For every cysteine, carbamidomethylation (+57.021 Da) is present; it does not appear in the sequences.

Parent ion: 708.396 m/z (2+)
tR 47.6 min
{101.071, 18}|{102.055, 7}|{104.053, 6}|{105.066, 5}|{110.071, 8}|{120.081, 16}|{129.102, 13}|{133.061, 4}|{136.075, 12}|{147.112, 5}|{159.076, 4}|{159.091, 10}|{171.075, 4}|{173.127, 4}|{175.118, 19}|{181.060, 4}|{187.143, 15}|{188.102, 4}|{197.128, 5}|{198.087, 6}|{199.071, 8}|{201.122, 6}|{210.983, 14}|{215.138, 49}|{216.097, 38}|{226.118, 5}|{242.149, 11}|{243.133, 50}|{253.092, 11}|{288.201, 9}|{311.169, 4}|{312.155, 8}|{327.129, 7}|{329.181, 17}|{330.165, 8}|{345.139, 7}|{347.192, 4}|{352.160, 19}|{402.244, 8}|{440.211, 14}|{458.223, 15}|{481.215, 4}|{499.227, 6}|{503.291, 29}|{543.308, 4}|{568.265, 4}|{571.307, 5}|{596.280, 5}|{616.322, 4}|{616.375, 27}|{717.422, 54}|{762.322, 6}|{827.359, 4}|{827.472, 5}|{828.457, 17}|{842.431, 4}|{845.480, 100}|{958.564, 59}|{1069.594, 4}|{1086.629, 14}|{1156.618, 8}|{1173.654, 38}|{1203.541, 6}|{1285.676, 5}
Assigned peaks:
m/z 175.118: y_1
m/z 288.201: y_2
m/z 402.244: y_3
m/z 503.291: y_4
m/z 616.375: y_5
m/z 717.422: y_6
m/z 845.480: y_7
m/z 958.564: y_8
m/z 1086.629: y_9
m/z 1173.654: y_10
m/z 243.133: b_2
m/z 330.165: b_3
m/z 458.223: b_4
m/z 571.307: b_5
m/z 827.472: y_7-H2O
m/z 828.457: y_7-NH3
m/z 1069.594: y_9-NH3
m/z 1156.618: y_10-NH3
m/z 1285.676: y_11-NH3
m/z 312.155: b_3-H2O
m/z 440.211: b_4-H2O
m/z 215.138: a_2
m/z 543.308: a_5
m/z 188.102: SQ-CO internal
m/z 198.087: SQ-H2O internal
m/z 216.097: SQ internal
m/z 242.149: QI internal
m/z 311.169: SQI-H2O internal
m/z 327.129: ESQ-H2O internal
m/z 329.181: SQI internal
m/z 345.139: ESQ internal
m/z 101.071: imm(Q)
m/z 102.055: imm(E)
Peptide candidates:
* LESQIQTLTNLR (prob. 0.99)
PTMs: none; Formula: C60H106N18O21; Protein match: Major antigen-like (LOC116302482, A0A6P8ILJ0); Protein positions: 521-532; Precursor neutral mass: 1414.777 Da; Order not shown by the fragments: L1-E2

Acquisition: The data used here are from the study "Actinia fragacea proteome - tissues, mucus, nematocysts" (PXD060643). Source species: Actinia fragacea. Experimental condition: extract: SDT buffer protein extract, trypsin digest. Proteolytic enzyme: trypsin. Analysis was carried out on Q Exactive HF.